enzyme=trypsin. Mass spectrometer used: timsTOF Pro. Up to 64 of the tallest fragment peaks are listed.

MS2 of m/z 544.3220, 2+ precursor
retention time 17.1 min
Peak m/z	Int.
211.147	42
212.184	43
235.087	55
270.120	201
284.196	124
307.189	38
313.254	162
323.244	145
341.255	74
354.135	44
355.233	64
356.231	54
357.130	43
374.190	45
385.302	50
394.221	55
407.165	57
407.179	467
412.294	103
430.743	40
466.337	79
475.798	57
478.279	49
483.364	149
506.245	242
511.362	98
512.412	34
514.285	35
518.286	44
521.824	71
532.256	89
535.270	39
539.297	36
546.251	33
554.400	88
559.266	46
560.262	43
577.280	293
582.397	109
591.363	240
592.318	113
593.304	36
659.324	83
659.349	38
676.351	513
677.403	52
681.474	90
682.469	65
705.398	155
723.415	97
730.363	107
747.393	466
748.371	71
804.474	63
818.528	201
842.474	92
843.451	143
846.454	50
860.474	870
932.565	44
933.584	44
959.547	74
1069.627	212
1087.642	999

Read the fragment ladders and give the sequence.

Neutral mass 1086.629 Da (precursor m/z 544.3220, 2+).

From the C-terminus, the y series, with water plus one proton (19.018) as its origin:
y2 270.120: +251.102 = a gap, perhaps H + N
y3 407.179: +137.059 = H
y4 506.245: +99.066 = V
y5 577.280: +71.035 = A
y6 676.351: +99.071 = V
y7 747.393: +71.042 = A
y8 860.474: +113.081 = L/I
y9 959.547: +99.073 = V
Last y -> MH+ (whole peptide): 128.09 = K

We read the b series from the N-terminus, starting from a proton (1.007):
b? 341.255: +340.248 = a gap that this step does not resolve
b? 412.294: +71.039 = A
b? 511.362: +99.068 = V
b? 582.397: +71.035 = A
b? 681.474: +99.077 = V
b? 818.528: +137.054 = H
b? 932.565: +114.037 = N
Beyond the last b ion, up to the whole peptide (MH+, less water): 137.06 = H

The peptide assignment is KVLAVAVHNH, for which the calculated mass is 1086.630 Da. Note that the steps do not separate L from I.

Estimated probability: 0.99
Fragment annotation: 211.147 is b2-NH3+ | 270.120 is y2+ | 284.196 is int. VLA | 313.254 is a3+ | 323.244 is b3-H2O+ | 341.255 is b3+ | 355.233 is int. LAVA | 407.179 is y3+ | 412.294 is b4+ | 430.743 is y8++ | 483.364 is a5+ | 506.245 is y4+ | 511.362 is b5+ | 554.400 is a6+ | 560.262 is y5-NH3+ | 577.280 is y5+ | 582.397 is b6+ | 659.324 is y6-NH3+ | 676.351 is y6+ | 681.474 is b7+ | 730.363 is y7-NH3+ | 747.393 is y7+ | 818.528 is b8+ | 843.451 is y8-NH3+ | 860.474 is y8+ | 932.565 is b9+ | 959.547 is y9+ | 1087.642 is p+